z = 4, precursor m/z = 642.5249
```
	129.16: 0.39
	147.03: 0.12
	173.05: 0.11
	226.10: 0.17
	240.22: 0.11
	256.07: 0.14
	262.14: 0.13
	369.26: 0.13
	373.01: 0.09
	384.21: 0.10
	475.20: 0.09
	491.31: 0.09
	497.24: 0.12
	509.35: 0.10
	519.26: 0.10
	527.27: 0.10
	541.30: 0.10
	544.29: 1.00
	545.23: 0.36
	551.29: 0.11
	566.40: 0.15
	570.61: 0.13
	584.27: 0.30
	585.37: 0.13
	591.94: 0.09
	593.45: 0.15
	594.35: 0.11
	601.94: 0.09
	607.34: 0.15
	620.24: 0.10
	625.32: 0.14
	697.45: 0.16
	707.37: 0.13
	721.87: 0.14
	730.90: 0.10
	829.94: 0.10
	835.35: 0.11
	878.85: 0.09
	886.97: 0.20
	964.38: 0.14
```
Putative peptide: AEKPSALNS(ph)EEETHEQSTEQDK
P(correct): 0.75
Not ruled out: AEKPSALNSEEET(ph)HEQSTEQDK, probability 0.20
Source protein: SPARC-like protein 1 (Sparcl1, P70663)
Labelled peaks for the first candidate: 147.03 y1, 262.14 y2, 519.26 y4, 620.24 y5, 707.37 y6, 835.35 y7, 964.38 y8, 551.29 y9++, 601.94 y10++, 730.90 y12++, 878.85 y14++, 584.27 b6, 697.45 b7, 129.16 y1-H2O, 721.87 y12-H2O++, 829.94 y14-H3PO4++, 886.97 y15-H3PO4++, 173.05 a2, 585.37 b6 isotope

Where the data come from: Organism: Mus musculus. Instrument used: Orbitrap Fusion Lumos. Low-resolution MS/MS; allow 0.5 m/z on fragment masses.